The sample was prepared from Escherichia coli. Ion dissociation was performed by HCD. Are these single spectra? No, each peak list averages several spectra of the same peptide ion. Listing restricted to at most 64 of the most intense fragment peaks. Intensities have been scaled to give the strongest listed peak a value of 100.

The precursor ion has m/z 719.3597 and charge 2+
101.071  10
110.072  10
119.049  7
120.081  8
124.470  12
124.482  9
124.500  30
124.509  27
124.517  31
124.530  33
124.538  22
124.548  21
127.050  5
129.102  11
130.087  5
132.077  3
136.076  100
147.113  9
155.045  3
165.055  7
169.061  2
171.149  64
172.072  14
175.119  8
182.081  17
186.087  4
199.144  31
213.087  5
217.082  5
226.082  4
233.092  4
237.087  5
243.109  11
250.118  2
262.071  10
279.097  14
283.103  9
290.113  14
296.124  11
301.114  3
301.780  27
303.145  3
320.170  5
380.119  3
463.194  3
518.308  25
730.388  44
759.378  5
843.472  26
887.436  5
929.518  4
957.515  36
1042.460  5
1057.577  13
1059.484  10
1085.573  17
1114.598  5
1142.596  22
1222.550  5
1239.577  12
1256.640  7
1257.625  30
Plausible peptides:
1. VVYRPDINQGNY (0.99)
Mods: none; Elemental formula: C64H96N18O20; Protein match: Outer membrane protein assembly factor BamE (bamE, P0A937); Organism: Escherichia coli
Ions assigned:
m/z 101.071: imm Q
m/z 136.076: imm Y
m/z 171.149: a2
m/z 172.072: int(GN)
m/z 182.081: y1
m/z 186.087: int(QG)
m/z 199.144: b2
m/z 213.087: int(PD)
m/z 243.109: int(NQ)
m/z 279.097: y2-17
m/z 296.124: y2
m/z 320.170: int(YR)
m/z 463.194: y4-18
m/z 518.308: b4
m/z 730.388: b6
m/z 843.472: b7
m/z 929.518: a8
m/z 957.515: b8
m/z 1057.577: a9
m/z 1059.484: y9-17
m/z 1085.573: b9
m/z 1114.598: a10
m/z 1142.596: b10
m/z 1222.550: y10-17
m/z 1239.577: y10
m/z 1256.640: b11